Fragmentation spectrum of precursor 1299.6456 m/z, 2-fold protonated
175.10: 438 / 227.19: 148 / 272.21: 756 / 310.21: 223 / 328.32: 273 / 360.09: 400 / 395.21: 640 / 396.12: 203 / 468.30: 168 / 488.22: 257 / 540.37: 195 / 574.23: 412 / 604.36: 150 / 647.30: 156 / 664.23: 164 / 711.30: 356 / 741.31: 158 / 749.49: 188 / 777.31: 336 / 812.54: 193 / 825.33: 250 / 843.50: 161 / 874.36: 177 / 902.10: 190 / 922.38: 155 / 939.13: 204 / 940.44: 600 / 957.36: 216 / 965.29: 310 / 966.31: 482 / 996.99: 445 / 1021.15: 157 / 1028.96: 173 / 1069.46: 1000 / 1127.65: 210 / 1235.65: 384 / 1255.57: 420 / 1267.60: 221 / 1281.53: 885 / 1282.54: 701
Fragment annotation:
175.10: y1
360.09: y3
574.23: y5
711.30: y6
874.36: y7
1028.96: y18++
227.19: b2
328.32: b3
843.50: b8
812.54: y14-H2O++
310.21: b3-H2O
825.33: b8-H2O
Candidate: IITVDGDEIGQHQGLM(+15.99)YHTLGQR with an M+1 precursor
Confidence: 0.45
Also possible: IITVDGDEIGEHQGLM(+15.99)YHTLGQR 0.40
Another sequence also explains some of the peaks.

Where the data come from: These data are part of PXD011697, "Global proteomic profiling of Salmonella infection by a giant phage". This sample is of Salmonella phage SPN3US origin. The sample: material: cells; medium: M9CA medium with glucose. The protein sample was treated with trypsin for digestion. Spectra from Orbitrap Fusion Lumos. Fragments were measured at unit resolution, so match them within 0.5 m/z.